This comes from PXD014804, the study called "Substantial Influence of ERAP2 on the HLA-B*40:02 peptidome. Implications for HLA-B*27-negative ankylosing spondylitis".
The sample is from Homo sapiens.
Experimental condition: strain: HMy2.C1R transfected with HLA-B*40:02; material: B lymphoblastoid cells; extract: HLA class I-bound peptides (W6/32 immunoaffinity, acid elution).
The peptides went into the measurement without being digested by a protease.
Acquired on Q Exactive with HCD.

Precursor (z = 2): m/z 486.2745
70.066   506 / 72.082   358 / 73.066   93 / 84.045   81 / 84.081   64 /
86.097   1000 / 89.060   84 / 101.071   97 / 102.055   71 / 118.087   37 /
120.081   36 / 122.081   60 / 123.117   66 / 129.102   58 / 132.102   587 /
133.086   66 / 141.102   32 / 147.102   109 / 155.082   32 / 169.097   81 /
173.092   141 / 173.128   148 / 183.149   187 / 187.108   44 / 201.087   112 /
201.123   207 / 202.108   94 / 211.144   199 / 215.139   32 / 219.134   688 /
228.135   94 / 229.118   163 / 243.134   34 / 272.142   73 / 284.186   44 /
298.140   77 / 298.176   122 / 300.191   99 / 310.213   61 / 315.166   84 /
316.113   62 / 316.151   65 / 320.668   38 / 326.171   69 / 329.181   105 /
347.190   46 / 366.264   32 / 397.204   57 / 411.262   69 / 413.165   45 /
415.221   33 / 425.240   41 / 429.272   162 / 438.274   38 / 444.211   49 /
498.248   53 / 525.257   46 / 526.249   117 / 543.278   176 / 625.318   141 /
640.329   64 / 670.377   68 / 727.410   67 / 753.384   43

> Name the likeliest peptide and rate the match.
- VESVQPLSL 99%

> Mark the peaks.
Imm-P (70.066), Imm-V (72.082), Imm-E-H2O (84.045), Imm-L/I (86.097), Imm-Q (101.071), Imm-E (102.055), y1 (132.102), int. SV-H2O (169.097), int. PL-CO (183.149), int. SV (187.108), a2 (201.123), int. PL (211.144), y2 (219.134), int. VQ (228.135), b2 (229.118), b3-H2O (298.140), int. PLS (298.176), int. SVQ (315.166), b3 (316.151), b4-H2O (397.204), y4-H2O (411.262), b4 (415.221), y4 (429.272), int. VQPL (438.274), int. ESVQ (444.211), b5-NH3 (526.249), b5 (543.278), b6 (640.329)

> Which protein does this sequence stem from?
Ran guanine nucleotide release factor (RANGRF, Q9HD47), residues 82 to 90.